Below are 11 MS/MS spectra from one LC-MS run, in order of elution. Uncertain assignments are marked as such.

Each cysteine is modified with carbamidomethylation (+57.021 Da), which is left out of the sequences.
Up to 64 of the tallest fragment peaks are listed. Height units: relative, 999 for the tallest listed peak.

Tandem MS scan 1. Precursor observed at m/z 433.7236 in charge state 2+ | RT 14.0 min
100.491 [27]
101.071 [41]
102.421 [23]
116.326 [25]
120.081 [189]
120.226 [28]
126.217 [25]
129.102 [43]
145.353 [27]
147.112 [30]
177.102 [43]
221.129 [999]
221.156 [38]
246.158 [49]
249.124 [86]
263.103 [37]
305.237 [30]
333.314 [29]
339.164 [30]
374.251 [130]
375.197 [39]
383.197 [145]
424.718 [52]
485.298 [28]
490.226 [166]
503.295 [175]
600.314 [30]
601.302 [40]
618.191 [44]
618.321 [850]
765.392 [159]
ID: TFDEARK
Estimated confidence: fairly high
Precursor error: +3.8 ppm
Source protein: Glucose-6-phosphate isomerase (RvY_08128-1, A0A1D1VAG9)
Fragment ions:
* 221.129 = a2
* 618.321 = y5
* 120.081 = Imm-F
* 503.295 = y4
* 765.392 = y6
* 383.197 = y6 2+
* 374.251 = y3
* 249.124 = b2
* 424.718 = precursor-H2O 2+
* 129.102 = y1-H2O
* 263.103 = int FD
* 147.112 = y1
* 600.314 = y5-H2O

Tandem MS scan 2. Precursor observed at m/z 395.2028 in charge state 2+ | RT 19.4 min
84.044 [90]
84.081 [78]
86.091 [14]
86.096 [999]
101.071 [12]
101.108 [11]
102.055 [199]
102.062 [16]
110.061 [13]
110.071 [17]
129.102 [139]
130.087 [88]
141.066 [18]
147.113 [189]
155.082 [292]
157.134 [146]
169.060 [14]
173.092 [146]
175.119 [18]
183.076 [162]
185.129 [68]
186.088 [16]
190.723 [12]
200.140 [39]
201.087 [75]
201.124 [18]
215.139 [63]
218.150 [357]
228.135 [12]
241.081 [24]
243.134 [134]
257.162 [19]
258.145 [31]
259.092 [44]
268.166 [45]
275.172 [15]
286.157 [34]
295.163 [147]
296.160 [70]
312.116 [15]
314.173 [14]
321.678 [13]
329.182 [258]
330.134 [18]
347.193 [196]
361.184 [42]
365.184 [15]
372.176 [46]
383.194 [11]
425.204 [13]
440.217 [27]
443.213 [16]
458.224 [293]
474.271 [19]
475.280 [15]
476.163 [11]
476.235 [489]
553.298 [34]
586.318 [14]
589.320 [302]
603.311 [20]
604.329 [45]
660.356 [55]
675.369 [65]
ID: EALEEAK
Estimated confidence: fairly high
Precursor error: -0.7 ppm
Fragment ions:
* 86.096 = Imm-L/I
* 476.235 = y4
* 218.150 = y2
* 589.320 = y5
* 458.224 = y4-H2O
* 329.182 = y3-H2O
* 102.055 = a1
* 347.193 = y3
* 147.113 = y1
* 183.076 = b2-H2O
* 295.163 = y5 2+
* 173.092 = a2
* 157.134 = int AL-CO
* 129.102 = y1-H2O
* 243.134 = int LE
* 84.044 = Imm-E-H2O
* 130.087 = y1-NH3
* 84.081 = Imm-K-NH3
* 201.087 = b2
* 296.160 = b3-H2O
* 185.129 = int AL
* 215.139 = int LE-CO
* 660.356 = y6
* 372.176 = int LEE
* 259.092 = int EE
* 200.140 = y2-H2O
* 286.157 = y5-H2O 2+
* 241.081 = int EE-H2O
* 201.124 = y2-NH3
* 443.213 = b4
* 314.173 = b3
* 321.678 = y6-H2O 2+
* 425.204 = b4-H2O
* 101.108 = Imm-K

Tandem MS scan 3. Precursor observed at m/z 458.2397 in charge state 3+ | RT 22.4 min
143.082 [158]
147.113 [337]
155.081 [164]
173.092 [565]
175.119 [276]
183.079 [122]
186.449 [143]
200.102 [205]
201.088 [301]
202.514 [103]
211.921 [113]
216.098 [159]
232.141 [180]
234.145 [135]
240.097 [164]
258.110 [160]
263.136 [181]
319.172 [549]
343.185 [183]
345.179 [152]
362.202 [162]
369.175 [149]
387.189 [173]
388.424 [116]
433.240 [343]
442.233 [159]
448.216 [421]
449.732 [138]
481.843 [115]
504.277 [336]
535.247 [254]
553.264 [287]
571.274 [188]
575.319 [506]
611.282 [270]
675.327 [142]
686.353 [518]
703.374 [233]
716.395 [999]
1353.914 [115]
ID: EKEPSVQAAAQSK
Estimated confidence: high
Precursor error: -1.6 ppm
Source protein: Tr-type G domain-containing protein (RvY_13967-1, A0A1D1VUV5)
Fragment ions:
* 173.092 = y3-NH3 2+
* 686.353 = y7-NH3
* 575.319 = y6
* 433.240 = y4
* 147.113 = y1
* 504.277 = y5
* 553.264 = b5-H2O
* 703.374 = y7
* 200.102 = int QA
* 571.274 = b5
* 343.185 = y7-H2O 2+
* 387.189 = b3
* 362.202 = y3
* 216.098 = int QS
* 442.233 = int KEPS
* 143.082 = int AA
* 345.179 = y3-NH3
* 369.175 = b3-H2O
* 234.145 = y2

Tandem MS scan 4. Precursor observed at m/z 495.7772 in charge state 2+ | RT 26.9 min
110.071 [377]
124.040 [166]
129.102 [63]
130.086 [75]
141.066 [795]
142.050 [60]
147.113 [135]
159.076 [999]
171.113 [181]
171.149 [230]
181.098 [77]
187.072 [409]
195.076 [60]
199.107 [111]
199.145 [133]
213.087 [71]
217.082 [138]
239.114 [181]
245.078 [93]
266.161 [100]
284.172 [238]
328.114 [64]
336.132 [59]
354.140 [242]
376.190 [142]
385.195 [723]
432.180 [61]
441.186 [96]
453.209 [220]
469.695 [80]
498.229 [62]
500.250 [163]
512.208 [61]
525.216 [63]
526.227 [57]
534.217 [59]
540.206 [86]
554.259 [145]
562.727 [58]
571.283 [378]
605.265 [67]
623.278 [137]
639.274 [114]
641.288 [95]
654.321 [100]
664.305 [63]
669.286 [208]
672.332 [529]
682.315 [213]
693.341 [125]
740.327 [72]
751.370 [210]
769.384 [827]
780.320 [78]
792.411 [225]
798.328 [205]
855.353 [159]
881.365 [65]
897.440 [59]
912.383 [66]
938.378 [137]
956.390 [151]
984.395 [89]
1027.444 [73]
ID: no peptide assigned

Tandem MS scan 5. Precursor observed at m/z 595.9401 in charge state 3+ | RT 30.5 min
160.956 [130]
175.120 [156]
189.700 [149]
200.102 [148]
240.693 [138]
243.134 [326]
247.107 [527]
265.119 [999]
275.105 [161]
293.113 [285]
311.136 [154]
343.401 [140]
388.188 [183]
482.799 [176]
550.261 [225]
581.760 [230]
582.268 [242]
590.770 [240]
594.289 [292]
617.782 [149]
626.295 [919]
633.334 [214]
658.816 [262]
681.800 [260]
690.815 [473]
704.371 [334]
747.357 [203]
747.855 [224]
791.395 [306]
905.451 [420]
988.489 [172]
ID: EYLEAQM(ox)NSAESNKR
Estimated confidence: high
Precursor error: -0.8 ppm
Source protein: GTP:AMP phosphotransferase, mitochondrial (RvY_05705-1, A0A1D1UYZ3)
Fragment ions:
* 265.119 = a2
* 626.295 = y11 2+
* 690.815 = y12 2+
* 905.451 = y8
* 704.371 = y6
* 243.134 = int LE
* 293.113 = b2
* 658.816 = y12-CH4SO 2+
* 590.770 = y10 2+
* 747.855 = y13 2+ iso1
* 633.334 = y5
* 747.357 = y13 2+
* 388.188 = b3-H2O
* 988.489 = y9-CH4SO
* 275.105 = b2-H2O
* 175.120 = y1
* 617.782 = y11-NH3 2+
* 200.102 = int AQ

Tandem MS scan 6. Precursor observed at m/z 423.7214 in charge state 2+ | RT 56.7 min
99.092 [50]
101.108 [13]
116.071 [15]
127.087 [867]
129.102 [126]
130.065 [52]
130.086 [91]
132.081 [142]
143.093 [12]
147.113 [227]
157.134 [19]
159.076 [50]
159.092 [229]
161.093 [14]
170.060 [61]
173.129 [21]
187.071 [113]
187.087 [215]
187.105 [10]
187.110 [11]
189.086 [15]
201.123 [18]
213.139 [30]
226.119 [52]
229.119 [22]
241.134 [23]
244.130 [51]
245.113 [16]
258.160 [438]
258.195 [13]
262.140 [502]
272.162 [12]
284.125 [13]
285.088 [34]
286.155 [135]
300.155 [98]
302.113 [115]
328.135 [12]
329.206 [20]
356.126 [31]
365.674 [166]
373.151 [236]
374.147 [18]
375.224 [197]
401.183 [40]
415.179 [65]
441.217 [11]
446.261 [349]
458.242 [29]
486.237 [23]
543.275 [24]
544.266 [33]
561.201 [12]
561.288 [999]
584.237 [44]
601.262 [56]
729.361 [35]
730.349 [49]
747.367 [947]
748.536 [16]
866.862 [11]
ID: VWDALDK
Estimated confidence: high
Precursor error: -0.1 ppm
Fragment ions:
* 561.288 = y5
* 747.367 = y6
* 262.140 = y2
* 258.160 = a2
* 446.261 = y4
* 373.151 = int WDA
* 159.092 = Imm-W
* 147.113 = y1
* 375.224 = y3
* 365.674 = y6-NH3 2+
* 286.155 = b2
* 129.102 = y1-H2O
* 302.113 = int WD
* 187.071 = int DA
* 300.155 = int DAL
* 130.086 = y1-NH3
* 415.179 = int DALD
* 244.130 = y2-H2O
* 159.076 = int DA-CO
* 401.183 = b3
* 729.361 = y6-H2O
* 544.266 = y5-NH3
* 543.275 = y5-H2O
* 486.237 = int WDAL
* 229.119 = int LD
* 201.123 = int LD-CO
* 245.113 = y2-NH3
* 101.108 = Imm-K

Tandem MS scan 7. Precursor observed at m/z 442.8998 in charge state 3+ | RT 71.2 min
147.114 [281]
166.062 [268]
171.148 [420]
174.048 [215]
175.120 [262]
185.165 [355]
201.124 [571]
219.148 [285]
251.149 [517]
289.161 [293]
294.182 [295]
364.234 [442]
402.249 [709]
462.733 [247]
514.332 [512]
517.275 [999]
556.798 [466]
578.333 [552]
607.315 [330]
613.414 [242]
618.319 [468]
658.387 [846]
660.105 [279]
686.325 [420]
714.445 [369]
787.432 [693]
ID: IHLVDMTDLNR
Estimated confidence: high
Precursor error: +1.1 ppm
Source protein: cystathionine gamma-lyase (RvY_12435-1, A0A1D1VT89)
Fragment ions:
* 517.275 = y4
* 402.249 = y3
* 578.333 = b5
* 251.149 = b2
* 618.319 = y5
* 364.234 = b3
* 607.315 = y10 2+
* 289.161 = y2
* 175.120 = y1

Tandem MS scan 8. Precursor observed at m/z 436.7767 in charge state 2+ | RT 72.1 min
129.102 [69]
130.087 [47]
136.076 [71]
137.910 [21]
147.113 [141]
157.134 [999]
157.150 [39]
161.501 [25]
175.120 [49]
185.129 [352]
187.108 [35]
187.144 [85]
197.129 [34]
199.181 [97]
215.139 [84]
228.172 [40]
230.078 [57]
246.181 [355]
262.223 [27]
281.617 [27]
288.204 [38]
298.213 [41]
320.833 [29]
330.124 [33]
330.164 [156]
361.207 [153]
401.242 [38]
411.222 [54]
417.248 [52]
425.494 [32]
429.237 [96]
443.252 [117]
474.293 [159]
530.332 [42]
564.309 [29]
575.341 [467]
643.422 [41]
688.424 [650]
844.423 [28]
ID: ALITLDVK
Estimated confidence: high
Precursor error: +1.1 ppm
Source protein: Uncharacterized protein (RvY_01656, A0A1D1UKI1)
Fragment ions:
* 157.134 = a2
* 688.424 = y6
* 575.341 = y5
* 246.181 = y2
* 185.129 = b2
* 474.293 = y4
* 330.164 = int TLD
* 361.207 = y3
* 147.113 = y1
* 443.252 = int ITLD
* 429.237 = int TLDV
* 187.144 = int IT-CO
* 215.139 = int IT
* 129.102 = y1-H2O
* 130.087 = y1-NH3
* 298.213 = b3
* 228.172 = y2-H2O
* 197.129 = int IT-H2O

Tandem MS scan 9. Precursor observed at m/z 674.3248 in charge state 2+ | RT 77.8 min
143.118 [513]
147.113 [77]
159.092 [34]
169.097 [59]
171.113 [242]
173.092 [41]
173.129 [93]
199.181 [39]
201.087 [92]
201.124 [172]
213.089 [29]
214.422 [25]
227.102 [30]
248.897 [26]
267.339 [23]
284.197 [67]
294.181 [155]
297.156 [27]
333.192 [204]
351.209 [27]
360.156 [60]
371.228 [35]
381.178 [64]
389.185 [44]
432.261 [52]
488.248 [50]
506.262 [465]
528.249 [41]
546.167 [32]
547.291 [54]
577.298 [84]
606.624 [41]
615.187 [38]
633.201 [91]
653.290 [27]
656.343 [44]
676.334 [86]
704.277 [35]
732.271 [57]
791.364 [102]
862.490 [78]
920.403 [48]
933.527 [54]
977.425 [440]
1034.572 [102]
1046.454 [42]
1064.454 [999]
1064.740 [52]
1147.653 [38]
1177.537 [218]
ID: no peptide assigned

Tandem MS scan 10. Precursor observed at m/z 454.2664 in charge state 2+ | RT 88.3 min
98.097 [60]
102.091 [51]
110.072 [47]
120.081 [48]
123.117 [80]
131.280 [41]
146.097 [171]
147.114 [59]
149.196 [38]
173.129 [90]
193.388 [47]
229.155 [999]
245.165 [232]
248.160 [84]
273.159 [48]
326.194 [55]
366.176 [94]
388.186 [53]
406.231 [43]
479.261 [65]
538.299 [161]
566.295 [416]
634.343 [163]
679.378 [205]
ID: SIDHLIPI
Estimated confidence: very low
Fragment ions:
* 229.155 = y2
* 566.295 = b5
* 679.378 = b6
* 538.299 = a5
* 366.176 = int IDH
* 173.129 = a2
* 479.261 = int IDHL
* 110.072 = Imm-H

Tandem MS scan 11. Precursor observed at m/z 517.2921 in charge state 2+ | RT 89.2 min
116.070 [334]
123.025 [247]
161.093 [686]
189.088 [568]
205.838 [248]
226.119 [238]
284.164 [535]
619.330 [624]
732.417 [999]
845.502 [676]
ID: TSLLEELTK
Estimated confidence: fairly high
Precursor error: -0.6 ppm
Source protein: CutA1 divalent ion tolerance protein (RvY_02977-1, A0A1D1ULH6)
Fragment ions:
* 732.417 = y6
* 161.093 = a2
* 845.502 = y7
* 619.330 = y5
* 189.088 = b2
* 284.164 = b3-H2O

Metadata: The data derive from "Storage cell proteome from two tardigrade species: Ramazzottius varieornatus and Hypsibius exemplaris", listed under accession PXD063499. The study's record names Ramazzottius varieornatus and Hypsibius exemplaris. The sample: material: storage cells; treatment: starved 48 h. Proteins were digested with trypsin. Data were collected with HCD fragmentation on Orbitrap Exploris 480.